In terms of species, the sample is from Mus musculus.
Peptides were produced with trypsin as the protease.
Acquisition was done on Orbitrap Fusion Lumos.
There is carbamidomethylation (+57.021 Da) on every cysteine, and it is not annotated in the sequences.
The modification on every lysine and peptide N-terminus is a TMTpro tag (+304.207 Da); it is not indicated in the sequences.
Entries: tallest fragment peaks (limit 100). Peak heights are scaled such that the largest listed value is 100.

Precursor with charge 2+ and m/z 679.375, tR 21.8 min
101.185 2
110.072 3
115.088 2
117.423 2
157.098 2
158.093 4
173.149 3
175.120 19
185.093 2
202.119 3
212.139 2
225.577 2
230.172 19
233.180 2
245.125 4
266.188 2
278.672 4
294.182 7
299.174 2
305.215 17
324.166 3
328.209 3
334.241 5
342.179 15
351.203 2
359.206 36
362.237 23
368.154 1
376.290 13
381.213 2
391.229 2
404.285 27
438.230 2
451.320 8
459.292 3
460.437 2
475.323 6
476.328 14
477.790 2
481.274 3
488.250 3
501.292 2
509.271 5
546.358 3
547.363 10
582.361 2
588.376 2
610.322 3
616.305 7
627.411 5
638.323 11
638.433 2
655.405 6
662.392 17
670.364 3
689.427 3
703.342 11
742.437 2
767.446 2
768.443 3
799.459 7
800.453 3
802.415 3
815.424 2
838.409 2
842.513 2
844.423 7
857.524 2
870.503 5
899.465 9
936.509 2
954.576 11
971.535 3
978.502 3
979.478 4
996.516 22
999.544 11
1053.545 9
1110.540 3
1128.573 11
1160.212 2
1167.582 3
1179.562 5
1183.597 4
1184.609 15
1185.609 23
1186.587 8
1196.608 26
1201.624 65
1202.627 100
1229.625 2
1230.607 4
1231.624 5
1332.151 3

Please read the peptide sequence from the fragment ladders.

The 2+ precursor ion, m/z 679.375, has neutral mass 1356.735 Da.

y-ion ladder, read starting at the C-terminus, from H2O plus a proton (19.018):
y1 175.120: +156.102 = R
y3 359.206: +184.086 = a gap, perhaps P + S
y4 488.250: +129.044 = E
y? 616.305: +128.055 = a gap, perhaps Q, or A + G
y? 703.342: +87.037 = S
y? 802.415: +99.073 = V
y? 899.465: +97.050 = P
y? 996.516: +97.051 = P
Last y -> MH+ (whole peptide): 361.23 = G with the terminal +304.21

The b-ion series, read from the N-terminus, with a start of 1.007 (one proton):
b1 362.237: +361.230 = G with the terminal +304.21
b2 459.292: +97.055 = P
b4 655.405: +196.113 = a gap, perhaps P + V
b5 742.437: +87.032 = S
b6 799.459: +57.022 = G
b7 870.503: +71.044 = A
b8 999.544: +129.041 = E
Going from the last b ion to the whole peptide (MH+ minus water): 340.19 = a gap, left open

Sequence with mass gaps: GPPVSGAE<184.086>R.

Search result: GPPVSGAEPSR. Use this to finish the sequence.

184.086: PS, 184.085 by calculation
The whole peptide comes to 1356.732 Da, against 1356.735 measured.

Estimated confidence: 0.99
Ions assigned:
y3 359.206
b1 362.237
y10 996.516
y1 175.120
tag ion 305.215
y3-NH3 342.179
b8 999.544
y7 703.342
y9 899.465
y6 616.305
b6 799.459
int PPV 294.182
b4 655.405
b7 870.503
int PPVSGA 509.271
a1 334.241
y10-NH3 979.478
y1-NH3 158.093
y2-NH3 245.125
y8 802.415
y10-H2O 978.502
b2 459.292
y4 488.250
parent-H2O^2 670.364
int PPVS 381.213
b5 742.437
a7 842.513